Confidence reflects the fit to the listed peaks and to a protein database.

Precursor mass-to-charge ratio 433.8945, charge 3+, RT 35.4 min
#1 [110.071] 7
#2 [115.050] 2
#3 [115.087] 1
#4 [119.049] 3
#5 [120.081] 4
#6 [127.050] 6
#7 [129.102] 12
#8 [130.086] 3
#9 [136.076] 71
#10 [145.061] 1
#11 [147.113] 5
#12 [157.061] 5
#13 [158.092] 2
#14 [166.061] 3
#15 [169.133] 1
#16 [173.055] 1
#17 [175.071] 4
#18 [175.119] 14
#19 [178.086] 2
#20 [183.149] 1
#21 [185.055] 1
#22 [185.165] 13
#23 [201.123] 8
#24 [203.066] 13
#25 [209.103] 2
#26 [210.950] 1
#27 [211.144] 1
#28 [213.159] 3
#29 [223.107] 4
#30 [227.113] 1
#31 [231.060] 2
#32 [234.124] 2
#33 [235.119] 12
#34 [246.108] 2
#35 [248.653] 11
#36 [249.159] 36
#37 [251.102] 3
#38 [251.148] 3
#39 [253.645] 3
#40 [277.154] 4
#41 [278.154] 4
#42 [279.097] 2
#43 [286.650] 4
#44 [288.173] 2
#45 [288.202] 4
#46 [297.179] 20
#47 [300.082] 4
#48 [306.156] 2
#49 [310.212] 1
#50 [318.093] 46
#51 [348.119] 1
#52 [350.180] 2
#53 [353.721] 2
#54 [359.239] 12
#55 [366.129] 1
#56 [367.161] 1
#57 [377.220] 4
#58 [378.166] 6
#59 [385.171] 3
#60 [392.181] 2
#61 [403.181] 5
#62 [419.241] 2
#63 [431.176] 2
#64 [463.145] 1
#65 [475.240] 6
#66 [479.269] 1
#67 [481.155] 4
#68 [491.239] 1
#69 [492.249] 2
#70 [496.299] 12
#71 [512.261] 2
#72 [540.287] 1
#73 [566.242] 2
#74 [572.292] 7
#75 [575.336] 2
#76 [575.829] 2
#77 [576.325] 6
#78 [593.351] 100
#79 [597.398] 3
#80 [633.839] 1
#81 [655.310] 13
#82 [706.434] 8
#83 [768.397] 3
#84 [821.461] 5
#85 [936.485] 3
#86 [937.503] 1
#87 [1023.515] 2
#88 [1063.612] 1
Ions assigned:
y1 175.12
y2 288.20
y3 359.24
y4 496.30
y4²⁺ 248.65
y5 593.35
y5²⁺ 297.18
y6 706.43
y6²⁺ 353.72
y7 821.46
y8 936.49
y9 1023.52
y9²⁺ 512.26
b2 277.15
y1-NH3 158.09
y4-NH3 479.27
y5-NH3 576.33
a2 249.16
SD-CO internal 175.07
IP-CO internal 183.15
SD-H2O internal 185.06
SD internal 203.07
HA internal 209.10
IP internal 211.14
YS-CO internal 223.11
DD internal 231.06
PH internal 235.12
YS internal 251.10
SDD-H2O internal 300.08
PHA internal 306.16
SDD internal 318.09
YSD-H2O internal 348.12
YSD internal 366.13
IPHA internal 419.24
SDDI internal 431.18
YSDD internal 481.16
Imm-H 110.07
Imm-Y 136.08
Proposed sequence: LYSDDIPHALR
Est. probability: 99%
Close rivals: none
PTMs: none
Chemical formula: C58H90N16O18
Precursor mass error: -0.2 ppm
Intensity explained: 73%
Protein's organism: Homo sapiens
Residues whose order the peaks leave open: L1-Y2

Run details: Source species: Homo sapiens. Fragmentation mode: HCD.